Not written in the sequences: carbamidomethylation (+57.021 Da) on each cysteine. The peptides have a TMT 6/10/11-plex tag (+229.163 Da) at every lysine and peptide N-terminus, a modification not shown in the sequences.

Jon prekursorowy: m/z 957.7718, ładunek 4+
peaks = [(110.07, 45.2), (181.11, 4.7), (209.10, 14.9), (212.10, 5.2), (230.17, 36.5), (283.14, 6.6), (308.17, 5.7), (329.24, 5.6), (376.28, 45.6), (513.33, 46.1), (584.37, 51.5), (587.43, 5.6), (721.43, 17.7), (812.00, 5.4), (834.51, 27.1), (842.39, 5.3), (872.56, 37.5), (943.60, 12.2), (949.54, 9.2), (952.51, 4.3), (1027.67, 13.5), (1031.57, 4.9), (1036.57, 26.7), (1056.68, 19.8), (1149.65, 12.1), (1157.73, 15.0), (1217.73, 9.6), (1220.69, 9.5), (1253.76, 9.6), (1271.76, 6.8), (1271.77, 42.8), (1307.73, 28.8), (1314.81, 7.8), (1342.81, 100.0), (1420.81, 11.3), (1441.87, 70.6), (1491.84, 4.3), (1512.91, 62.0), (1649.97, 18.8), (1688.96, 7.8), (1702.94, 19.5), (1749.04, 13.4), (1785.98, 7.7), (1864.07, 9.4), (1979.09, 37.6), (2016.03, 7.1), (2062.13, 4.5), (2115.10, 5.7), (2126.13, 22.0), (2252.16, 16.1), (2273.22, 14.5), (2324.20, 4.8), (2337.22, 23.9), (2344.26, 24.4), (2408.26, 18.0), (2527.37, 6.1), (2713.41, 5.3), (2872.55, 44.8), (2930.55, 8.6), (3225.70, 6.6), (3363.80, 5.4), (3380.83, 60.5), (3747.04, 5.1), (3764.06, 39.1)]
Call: KVADALTNAVAHVDDM[Oxidation]PNALSALSDLHAHK (0.99)
Molecular formula: C158[13C]12H278N43[15N]3O51S
Explained intensity: 81%
Cleavages seen: 26 of 29
Order taken from the database: V2-D4, P17-N18
Interpreted peaks: 110.07 is immonium H, 181.11 is int. AH-CO, 209.10 is int. AH, 212.10 is int. PN, 230.17 is tag ion, 283.14 is int. PNA, 308.17 is int. VAH, 376.28 is y1+, 513.33 is y2+, 584.37 is y3+, 587.43 is b1+, 721.43 is y4+, 834.51 is y5+, 872.56 is b4+, 943.60 is b5+, 949.54 is y6+, 1036.57 is y7+, 1056.68 is b6+, 1149.65 is y8+, 1157.73 is b7+, 1220.69 is y9+, 1253.76 is b8-H2O+, 1271.77 is b8+, 1307.73 is y10+, 1314.81 is a9+, 1342.81 is b9+, 1420.81 is y11+, 1441.87 is b10+, 1491.84 is y12+, 1512.91 is b11+, 1649.97 is b12+, 1702.94 is y14+, 1749.04 is b13+, 1785.98 is y15-CH4SO+, 1864.07 is b14+, 1979.09 is b15+, 2016.03 is y17-CH4SO+, 2062.13 is b16-CH4SO+, 2115.10 is y18-CH4SO+, 2126.13 is b16+, 2252.16 is y19-CH4SO+, 2273.22 is b18-CH4SO+, 2337.22 is b18+, 2344.26 is b19-CH4SO+, 2408.26 is b19+, 2930.55 is b25-CH4SO+

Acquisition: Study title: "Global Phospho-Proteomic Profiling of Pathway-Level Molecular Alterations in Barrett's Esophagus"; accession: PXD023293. Sample origin: Homo sapiens. Recorded for this sample: material: esophageal biopsy; multiplexed: Barrett's esophagus, paired adjacent normal and non-Barrett's control biopsies. Digested with trypsin. Instrument for these spectra: Q Exactive HF-X. The software merged each recognised isotope cluster into one peak at charge 1.